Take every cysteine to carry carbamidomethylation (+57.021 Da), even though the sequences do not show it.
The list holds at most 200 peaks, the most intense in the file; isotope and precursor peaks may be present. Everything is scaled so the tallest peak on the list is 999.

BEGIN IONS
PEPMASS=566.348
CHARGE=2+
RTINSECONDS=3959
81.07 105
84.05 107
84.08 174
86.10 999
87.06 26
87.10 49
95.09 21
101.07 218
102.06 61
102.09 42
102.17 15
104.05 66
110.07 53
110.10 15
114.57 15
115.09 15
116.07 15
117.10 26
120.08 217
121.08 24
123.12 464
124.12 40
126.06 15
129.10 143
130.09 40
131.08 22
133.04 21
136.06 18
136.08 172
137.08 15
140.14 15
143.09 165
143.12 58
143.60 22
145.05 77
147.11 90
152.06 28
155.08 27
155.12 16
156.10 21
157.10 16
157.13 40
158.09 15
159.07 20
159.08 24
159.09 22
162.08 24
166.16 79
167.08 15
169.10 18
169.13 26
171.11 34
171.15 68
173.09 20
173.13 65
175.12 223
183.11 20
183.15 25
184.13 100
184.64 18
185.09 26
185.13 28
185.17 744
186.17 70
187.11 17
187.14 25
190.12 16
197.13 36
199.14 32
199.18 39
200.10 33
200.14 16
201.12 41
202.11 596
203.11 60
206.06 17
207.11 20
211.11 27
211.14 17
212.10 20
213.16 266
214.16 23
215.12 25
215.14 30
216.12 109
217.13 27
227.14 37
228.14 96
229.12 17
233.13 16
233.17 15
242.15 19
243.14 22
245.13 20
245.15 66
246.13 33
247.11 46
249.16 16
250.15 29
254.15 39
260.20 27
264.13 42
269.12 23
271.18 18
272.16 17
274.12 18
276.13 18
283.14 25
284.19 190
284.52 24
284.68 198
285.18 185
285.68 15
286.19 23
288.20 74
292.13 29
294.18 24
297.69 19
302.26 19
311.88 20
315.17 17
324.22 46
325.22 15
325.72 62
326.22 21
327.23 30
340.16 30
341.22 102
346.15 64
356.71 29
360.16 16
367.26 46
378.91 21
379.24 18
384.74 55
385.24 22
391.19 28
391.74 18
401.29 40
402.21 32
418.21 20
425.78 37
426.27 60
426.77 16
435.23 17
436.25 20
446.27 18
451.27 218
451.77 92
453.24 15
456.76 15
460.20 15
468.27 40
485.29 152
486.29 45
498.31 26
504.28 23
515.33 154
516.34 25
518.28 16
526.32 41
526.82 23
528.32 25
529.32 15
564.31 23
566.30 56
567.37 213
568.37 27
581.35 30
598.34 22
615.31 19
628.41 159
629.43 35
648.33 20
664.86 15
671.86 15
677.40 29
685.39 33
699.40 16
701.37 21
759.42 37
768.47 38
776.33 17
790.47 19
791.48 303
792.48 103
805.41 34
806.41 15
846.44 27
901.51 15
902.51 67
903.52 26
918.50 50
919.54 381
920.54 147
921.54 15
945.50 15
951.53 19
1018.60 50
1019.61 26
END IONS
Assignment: IVQYINLIR
Match confidence: 99%
Modified residues: none | Molecular formula: C53H90N14O13 | Explained intensity: 37% | Protein match: subtilisin (Esi_0010_0078, D8LBZ2) | Protein positions: 240-248 | Protein's organism: Ectocarpus siliculosus | Neutral mass: 1130.681 Da | Order taken from the database: none
Peak labels: 84.05: imm(Q-NH3), 86.10: imm(L/I), 87.06: imm(N), 87.10: imm(L/I) 13C, 101.07: imm(Q), 136.08: imm(Y), 137.08: imm(Y) 13C, 158.09: y1-NH3, 175.12: y1, 185.17: a2, 186.17: a2 13C, 213.16: b2, 214.16: b2 13C, 271.18: y2-NH3, 288.20: y2, 341.22: b3, 401.29: y3, 498.31: y4-NH3, 504.28: b4, 515.33: y4, 628.41: y5, 791.48: y6, 792.48: y6 13C, 902.51: y7-NH3, 903.52: y7-NH3 13C, 919.54: y7, 920.54: y7 13C, 921.54: y7 13C2, 1018.60: y8, 1019.61: y8 13C

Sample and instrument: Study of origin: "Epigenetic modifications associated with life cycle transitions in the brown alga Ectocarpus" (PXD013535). The sample was obtained from Ectocarpus siliculosus. The digestion used trypsin. Acquisition details: instrument Q Exactive HF-X, fragmentation HCD.